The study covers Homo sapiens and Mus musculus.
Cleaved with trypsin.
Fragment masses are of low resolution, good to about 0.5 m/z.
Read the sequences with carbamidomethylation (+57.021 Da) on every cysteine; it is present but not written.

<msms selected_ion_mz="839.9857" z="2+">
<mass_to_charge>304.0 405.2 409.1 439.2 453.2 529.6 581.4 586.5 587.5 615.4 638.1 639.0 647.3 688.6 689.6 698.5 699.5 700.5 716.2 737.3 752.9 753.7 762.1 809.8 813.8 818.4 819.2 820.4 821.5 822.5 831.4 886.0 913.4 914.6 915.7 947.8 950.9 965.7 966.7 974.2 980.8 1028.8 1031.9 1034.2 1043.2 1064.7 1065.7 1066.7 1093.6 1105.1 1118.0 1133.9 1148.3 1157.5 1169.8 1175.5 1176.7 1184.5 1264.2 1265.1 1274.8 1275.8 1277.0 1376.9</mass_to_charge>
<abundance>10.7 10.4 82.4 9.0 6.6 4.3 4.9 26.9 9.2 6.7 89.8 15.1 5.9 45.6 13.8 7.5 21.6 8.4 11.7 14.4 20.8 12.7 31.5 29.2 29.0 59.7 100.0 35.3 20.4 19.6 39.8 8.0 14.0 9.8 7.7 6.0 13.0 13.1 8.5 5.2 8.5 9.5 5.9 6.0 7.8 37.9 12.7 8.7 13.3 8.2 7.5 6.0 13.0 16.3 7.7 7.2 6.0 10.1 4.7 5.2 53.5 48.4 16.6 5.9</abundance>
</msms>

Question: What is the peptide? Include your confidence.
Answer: [Carbamyl]-IFTPIVEHLGLQIR (prob. 85%)

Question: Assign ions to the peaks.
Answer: y11++ (638.1), y11 (1274.8), y11 13C (1275.8), y12++ (688.6), prec-H2O++ (831.4), y9 (1064.7), y13++ (762.1), y5 (586.5), y6 (699.5), b9 (1093.6), y8 (965.7), y9 13C (1065.7), b3 (405.2), y5 13C (587.5), y8 13C (966.7), y6 13C (700.5), b5 (615.4), y4 (529.6)